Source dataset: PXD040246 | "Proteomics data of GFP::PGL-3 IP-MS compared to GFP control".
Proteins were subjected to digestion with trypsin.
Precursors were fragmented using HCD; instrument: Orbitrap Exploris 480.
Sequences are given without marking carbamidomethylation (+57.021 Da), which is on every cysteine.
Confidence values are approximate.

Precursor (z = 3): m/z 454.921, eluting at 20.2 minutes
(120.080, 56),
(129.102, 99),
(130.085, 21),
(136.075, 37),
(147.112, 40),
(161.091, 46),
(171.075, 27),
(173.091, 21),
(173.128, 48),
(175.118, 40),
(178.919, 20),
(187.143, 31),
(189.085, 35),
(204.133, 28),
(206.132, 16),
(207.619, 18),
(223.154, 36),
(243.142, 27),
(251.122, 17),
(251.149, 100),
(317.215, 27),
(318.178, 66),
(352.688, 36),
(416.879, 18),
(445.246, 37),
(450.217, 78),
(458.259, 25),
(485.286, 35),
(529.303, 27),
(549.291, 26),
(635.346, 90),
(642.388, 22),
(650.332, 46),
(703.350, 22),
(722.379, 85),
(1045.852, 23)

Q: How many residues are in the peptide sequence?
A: 13 residues in total.

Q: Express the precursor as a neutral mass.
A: The neutral mass is 1361.741 Da, from (m/z − 1.00728) × 3.

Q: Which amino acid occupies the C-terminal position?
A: Lysine, symbol K.

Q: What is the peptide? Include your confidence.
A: SKEIIAATVSSEK (0.99)

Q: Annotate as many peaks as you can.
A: y1-H2O at 129.102; y1-NH3 at 130.085; y1 at 147.112; b3^2+ at 173.091; y4 at 450.217; b4 at 458.259; y5 at 549.291; y6 at 650.332

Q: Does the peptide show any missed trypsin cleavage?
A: n = 1; after K2.